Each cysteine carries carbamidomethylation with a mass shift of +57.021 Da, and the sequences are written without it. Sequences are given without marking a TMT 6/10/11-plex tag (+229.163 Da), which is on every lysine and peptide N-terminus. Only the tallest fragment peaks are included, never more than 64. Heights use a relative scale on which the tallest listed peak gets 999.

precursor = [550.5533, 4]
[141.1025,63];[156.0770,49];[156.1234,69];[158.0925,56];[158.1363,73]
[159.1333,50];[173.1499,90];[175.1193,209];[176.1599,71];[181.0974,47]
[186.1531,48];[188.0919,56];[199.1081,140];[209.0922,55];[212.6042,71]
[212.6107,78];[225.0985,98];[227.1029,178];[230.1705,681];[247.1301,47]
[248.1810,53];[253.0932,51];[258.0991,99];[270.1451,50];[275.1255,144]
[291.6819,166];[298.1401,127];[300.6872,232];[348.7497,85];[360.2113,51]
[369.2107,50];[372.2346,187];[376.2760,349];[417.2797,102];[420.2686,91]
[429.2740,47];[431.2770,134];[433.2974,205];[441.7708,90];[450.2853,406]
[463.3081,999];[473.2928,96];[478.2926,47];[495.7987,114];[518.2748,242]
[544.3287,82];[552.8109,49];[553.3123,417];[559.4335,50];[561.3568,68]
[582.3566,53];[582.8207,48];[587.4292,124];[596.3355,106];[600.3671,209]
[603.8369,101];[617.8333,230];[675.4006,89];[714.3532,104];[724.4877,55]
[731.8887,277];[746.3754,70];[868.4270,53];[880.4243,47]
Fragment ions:
mz,ion
376.28,y1
463.31,y2
600.37,y3
300.69,y3++
587.43,b1
724.49,b2
431.28,b3++
495.80,b4++
553.31,b5++
617.83,b6++
731.89,b8++
582.36,y3-H2O
291.68,y3-H2O++
360.21,y4-H2O++
559.43,a1
225.10,HS internal
247.13,HH-CO internal
253.09,DH internal
275.13,HH internal
230.17,tag ion
ID: KHHEDEIDHHSK
Confidence in the match: very high
Modified residues: only the fixed ones
Formula: C87[13C]12H154N25[15N]3O28
Share of listed intensity explained: 52%
Cleavages seen: 10 of 11
Source protein: ATPase inhibitor, mitochondrial (Atp5if1, O35143)
Location: 72-83
Taxon: Mus musculus
Precursor neutral mass: 2198.184 Da
Residues whose order the peaks leave open: I7-D8

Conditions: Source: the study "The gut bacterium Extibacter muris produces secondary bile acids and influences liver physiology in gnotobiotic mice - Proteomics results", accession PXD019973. Species: Mus musculus. Recorded for this sample: material: liver. The proteins underwent trypsin digestion. Instrument of acquisition: Q Exactive HF.